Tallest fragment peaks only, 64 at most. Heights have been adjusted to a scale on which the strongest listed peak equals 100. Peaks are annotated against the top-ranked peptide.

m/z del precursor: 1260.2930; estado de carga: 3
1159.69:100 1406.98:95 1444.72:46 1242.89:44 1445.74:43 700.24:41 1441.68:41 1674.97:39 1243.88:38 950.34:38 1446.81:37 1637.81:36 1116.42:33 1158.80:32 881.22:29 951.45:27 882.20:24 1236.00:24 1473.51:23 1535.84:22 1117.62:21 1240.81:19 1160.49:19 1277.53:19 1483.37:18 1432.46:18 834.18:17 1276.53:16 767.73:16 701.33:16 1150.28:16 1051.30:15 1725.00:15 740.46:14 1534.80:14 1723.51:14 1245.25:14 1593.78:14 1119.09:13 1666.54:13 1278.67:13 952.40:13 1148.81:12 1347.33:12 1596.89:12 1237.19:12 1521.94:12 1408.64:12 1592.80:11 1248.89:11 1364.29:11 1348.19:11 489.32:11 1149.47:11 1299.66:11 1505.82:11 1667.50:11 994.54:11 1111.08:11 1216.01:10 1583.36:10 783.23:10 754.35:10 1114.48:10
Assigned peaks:
y6+: 700.24
y7+: 881.22
y8+: 994.54
y9+: 1051.30
y14+: 1534.80
y14++: 767.73
b6+: 754.35
b8+: 950.34
b12+: 1276.53
b14+: 1444.72
y7-H3PO4+: 783.23
b33-H3PO4++: 1637.81
y6+ 13C: 701.33
b8+ 13C: 951.45
b14+ 13C: 1445.74
Peptide candidates:
#1 [+229.1629]-GAMPPAPVPAGTPAPPGPATMM[+15.9949]PDGTLGLT[+79.9663]PPTTER via the M+2 peak: 45%
#2 [+229.1629]-GAMPPAPVPAGTPAPPGPATM[+15.9949]MPDGTLGLT[+79.9663]PPTTER via the M+2 peak: 40%
These differ only in where the modification sits.
Species: Homo sapiens
Precursor neutral mass: 3777.857 Da (M+2 peak)

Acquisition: Sample: Homo sapiens. Experimental condition: strain: HEK293T; material: cells; extract: phosphopeptide enrichment (Fe-NTA); fraction: 6. The enzyme used for digestion was trypsin. Mass spectrometer Orbitrap Fusion Lumos, fragmentation CID. Fragment m/z values are accurate only to about 0.5.